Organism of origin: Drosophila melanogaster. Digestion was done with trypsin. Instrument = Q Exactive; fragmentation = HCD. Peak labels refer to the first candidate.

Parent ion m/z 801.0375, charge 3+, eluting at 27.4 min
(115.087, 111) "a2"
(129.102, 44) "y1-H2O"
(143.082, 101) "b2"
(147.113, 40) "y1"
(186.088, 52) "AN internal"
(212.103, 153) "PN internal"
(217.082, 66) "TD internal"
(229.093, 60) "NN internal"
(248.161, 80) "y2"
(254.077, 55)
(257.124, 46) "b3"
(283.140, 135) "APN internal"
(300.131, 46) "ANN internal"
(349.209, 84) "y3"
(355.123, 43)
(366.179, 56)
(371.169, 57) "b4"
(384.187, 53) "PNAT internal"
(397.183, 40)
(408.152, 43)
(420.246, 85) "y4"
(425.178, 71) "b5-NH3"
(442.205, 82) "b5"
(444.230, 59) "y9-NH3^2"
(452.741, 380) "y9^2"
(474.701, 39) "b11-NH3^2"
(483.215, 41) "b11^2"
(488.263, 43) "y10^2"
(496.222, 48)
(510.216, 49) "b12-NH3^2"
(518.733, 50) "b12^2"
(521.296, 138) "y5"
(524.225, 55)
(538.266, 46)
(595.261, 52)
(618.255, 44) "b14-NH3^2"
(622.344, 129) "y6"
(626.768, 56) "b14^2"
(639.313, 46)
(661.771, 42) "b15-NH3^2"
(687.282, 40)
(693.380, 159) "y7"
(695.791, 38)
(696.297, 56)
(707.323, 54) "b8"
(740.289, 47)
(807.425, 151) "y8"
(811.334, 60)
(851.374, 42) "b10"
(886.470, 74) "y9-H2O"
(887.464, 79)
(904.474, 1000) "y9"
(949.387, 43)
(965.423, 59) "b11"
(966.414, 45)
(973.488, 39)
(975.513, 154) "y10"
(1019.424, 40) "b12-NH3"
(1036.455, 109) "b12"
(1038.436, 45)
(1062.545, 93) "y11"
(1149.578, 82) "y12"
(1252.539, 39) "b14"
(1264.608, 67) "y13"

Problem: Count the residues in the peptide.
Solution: 26 residues long.

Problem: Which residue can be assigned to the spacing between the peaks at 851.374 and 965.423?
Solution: The gap amounts to 114.049; the matching residue is asparagine (N) at residue mass 114.043.

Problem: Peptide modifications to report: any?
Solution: No.

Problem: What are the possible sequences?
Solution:
1. AANNAAGHGSNATDSSAPNATTATTK, confident

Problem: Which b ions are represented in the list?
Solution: b2, b3, b4, b5, b8, b10, b11, b12 and b14.